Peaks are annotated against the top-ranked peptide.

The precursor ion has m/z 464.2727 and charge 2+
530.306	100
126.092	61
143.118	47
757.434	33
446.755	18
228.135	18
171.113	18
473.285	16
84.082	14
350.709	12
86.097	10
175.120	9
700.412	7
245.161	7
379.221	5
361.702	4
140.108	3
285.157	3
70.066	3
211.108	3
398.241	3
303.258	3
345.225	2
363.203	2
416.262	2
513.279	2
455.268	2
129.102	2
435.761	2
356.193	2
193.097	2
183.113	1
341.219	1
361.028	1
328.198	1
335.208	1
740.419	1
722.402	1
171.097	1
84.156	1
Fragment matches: 86.097 (imm. L/I), 143.118 (a(2)), 171.113 (b(2)), 175.120 (y(1)), 228.135 (int(VQ)), 285.157 (int(GVQ)), 356.193 (int(GK[+56.0262]N)), 379.221 (y(6)++), 398.241 (b(4)), 455.268 (b(5)), 473.285 (y(3)), 513.279 (y(4)-NH3), 530.306 (y(4)), 757.434 (y(6))
ID: IGVQGK[+56.0262]NR
Confidence in the match: 0.90
Modifications: propionylation on K6
Theoretical neutral mass: 926.5298 Da
Mass error: +1.2 ppm
From protein: X-linked retinitis pigmentosa GTPase regulator-interacting protein 1 (RPGRIP1, Q96KN7)
Protein positions: 1011-1018

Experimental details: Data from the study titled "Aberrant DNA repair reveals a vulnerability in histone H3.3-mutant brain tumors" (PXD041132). Organism(s): Homo sapiens. Experimental condition: strain: U2OS; material: cells (histone gel bands from total extract). The proteins underwent trypsin digestion. For these measurements the instrument was Q Exactive HF and fragmentation was done by HCD.